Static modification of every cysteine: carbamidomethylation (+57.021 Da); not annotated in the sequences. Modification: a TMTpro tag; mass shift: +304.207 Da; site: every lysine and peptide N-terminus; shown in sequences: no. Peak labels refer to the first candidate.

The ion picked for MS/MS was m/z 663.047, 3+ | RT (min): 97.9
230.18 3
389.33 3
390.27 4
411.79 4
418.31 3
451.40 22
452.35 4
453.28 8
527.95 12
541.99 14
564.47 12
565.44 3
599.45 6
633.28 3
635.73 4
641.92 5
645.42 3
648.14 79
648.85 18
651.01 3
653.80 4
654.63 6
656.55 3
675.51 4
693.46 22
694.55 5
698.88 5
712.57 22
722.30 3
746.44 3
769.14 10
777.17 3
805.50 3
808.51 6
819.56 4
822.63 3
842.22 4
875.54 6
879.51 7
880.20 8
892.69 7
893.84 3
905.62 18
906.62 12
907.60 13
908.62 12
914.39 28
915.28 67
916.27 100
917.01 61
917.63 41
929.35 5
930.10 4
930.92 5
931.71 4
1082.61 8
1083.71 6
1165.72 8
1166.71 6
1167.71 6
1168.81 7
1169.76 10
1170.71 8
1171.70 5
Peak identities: 451.40 [y1 +K]; 564.47 [y2 +L]; 693.46 [y3 +E]; 808.51 [y4 +D]; 905.62 [y5 +P]; 453.28 [y5++]; 1165.72 [y7 +PY]; 822.63 [b4]; 411.79 [b4++]; 1082.61 [b6 +PY]; 541.99 [b6++]; 648.14 [b8++ +PD]; 712.57 [b9++ +E]; 769.14 [b10++ +L]; 675.51 [y3-H2O]; 805.50 [b4-NH3]; 452.35 [y1 M+1]; 565.44 [y2 M+1]; 694.55 [y3 M+1]; 906.62 [y5 M+1]; 1083.71 [b6 M+1]; 1166.71 [y7 M+1]
Best candidate: RYPTPYPDELK
How sure: 0.98
Cleavages seen: 6 of 10
Source protein: Erbin (ERBIN, Q96RT1)
Residues: 482-492
Taxon: Homo sapiens

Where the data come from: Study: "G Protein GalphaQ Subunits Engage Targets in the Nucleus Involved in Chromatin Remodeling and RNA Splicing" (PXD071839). The biological source of the sample is Homo sapiens. The sample: strain: HEK293A; material: cells; extract: streptavidin pulldown of biotinylated proteins; multiplexed conditions: Galphaq(Q209L)-TurboID, Galphaq(wild type)-TurboID, TurboID-CaaX control. The protease used was trypsin. The instrument was Orbitrap Fusion, and the fragmentation method was CID. Expect fragment mass errors of up to 0.5 m/z.